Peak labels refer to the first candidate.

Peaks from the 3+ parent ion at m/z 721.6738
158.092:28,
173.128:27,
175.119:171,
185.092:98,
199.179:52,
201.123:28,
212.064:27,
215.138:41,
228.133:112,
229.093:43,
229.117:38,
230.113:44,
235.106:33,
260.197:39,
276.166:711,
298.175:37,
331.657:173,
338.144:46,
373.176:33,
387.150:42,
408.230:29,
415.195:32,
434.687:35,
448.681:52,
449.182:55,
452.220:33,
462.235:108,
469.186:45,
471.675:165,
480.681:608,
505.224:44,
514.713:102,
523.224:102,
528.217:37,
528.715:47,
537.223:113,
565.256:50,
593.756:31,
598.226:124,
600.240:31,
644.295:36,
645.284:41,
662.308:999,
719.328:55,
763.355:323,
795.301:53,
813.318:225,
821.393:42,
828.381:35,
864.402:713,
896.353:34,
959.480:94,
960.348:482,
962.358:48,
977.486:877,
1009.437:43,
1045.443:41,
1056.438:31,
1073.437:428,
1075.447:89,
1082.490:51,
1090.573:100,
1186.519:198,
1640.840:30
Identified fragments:
158.092 → y1-NH3
175.119 → y1
185.092 → internal PS
215.138 → internal LT
276.166 → y2
331.657 → y6²⁺
338.144 → b3
387.150 → internal PSSD
469.186 → b4
471.675 → b8-H2O²⁺
480.681 → b8²⁺
528.217 → b9-H2O²⁺
528.715 → b9-H2O²⁺ isotope
537.223 → b9²⁺
565.256 → y5
598.226 → b5
644.295 → y6-H2O
645.284 → y6-NH3
662.308 → y6
763.355 → y7
795.301 → b7-H2O
813.318 → b7
864.402 → y8
896.353 → b8-CH4SO
959.480 → y9-H2O
960.348 → b8
977.486 → y9
1009.437 → b9-CH4SO
1045.443 → a9
1073.437 → b9
1090.573 → y10
1186.519 → b10
Best match: AEHMETNM[Oxidation]LILTTPSSDTR
How sure: 99%
PTMs: oxidation on M8; Formula: C88H147N25O34S2; Error: +0.6 ppm; Bond coverage: 13 of 18; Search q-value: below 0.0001

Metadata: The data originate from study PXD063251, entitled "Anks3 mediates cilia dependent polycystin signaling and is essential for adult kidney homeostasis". Derived from Mus musculus. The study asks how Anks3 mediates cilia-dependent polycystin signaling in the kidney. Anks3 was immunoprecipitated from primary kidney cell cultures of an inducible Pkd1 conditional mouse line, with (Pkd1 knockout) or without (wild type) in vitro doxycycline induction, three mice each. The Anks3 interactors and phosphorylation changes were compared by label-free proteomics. Experimental condition: strain: Pkd1 flox/flox; Pax8rtTA; TetOCre; material: primary kidney cell culture; extract: anti-Anks3 immunoprecipitate, 75 kDa gel band. The protein sample was treated with trypsin for digestion. Mass spectrometer used: Q Exactive Plus.